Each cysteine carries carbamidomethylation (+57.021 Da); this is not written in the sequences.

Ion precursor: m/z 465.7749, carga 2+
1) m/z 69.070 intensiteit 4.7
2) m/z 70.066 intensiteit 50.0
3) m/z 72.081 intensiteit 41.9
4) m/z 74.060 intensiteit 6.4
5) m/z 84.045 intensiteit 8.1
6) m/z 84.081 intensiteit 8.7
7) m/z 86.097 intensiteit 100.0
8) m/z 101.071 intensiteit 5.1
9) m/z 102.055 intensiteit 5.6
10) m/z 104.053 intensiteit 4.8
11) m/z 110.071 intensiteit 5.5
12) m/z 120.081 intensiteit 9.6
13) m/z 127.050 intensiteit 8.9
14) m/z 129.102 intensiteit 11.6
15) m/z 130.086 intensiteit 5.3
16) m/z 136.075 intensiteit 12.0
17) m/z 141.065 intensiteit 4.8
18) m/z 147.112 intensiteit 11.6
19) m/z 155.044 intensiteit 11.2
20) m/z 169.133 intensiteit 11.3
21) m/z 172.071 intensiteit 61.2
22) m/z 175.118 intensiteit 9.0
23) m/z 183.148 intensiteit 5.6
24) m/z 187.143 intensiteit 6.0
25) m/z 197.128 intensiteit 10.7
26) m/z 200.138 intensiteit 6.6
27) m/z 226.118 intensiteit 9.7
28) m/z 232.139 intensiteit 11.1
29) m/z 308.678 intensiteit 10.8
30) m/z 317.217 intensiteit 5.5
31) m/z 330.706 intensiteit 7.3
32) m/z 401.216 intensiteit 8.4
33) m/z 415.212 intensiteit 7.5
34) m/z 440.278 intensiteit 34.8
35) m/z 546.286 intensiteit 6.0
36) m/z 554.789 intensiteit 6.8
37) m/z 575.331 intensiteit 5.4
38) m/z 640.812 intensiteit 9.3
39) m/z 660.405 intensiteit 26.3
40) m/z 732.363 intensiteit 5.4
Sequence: GNVPVFGIK, probable, 95%
Modifications: none | Precursor mass error: +1.9 ppm | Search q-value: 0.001 | Observed mass: 929.535 Da
Identified fragments: 86.097 is immonium L/I; 172.071 is b2; 70.066 is immonium P; 72.081 is immonium V; 660.405 is y6; 129.102 is y1-H2O; 147.112 is y1; 169.133 is int VP-CO; 155.044 is b2-NH3; 197.128 is int VP; 120.081 is immonium F; 84.081 is immonium K-NH3; 401.216 is int PVFG; 330.706 is y6^2; 317.217 is y3; 130.086 is y1-NH3

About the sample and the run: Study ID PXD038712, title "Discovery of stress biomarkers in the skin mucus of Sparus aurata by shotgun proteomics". The sample is from Sparus aurata. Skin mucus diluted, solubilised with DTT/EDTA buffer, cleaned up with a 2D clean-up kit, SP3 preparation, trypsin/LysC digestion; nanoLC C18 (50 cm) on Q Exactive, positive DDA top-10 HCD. Sample details: material: skin mucus; treatment: hypoxia. Digestion protease: trypsin. Instrument used: Q Exactive.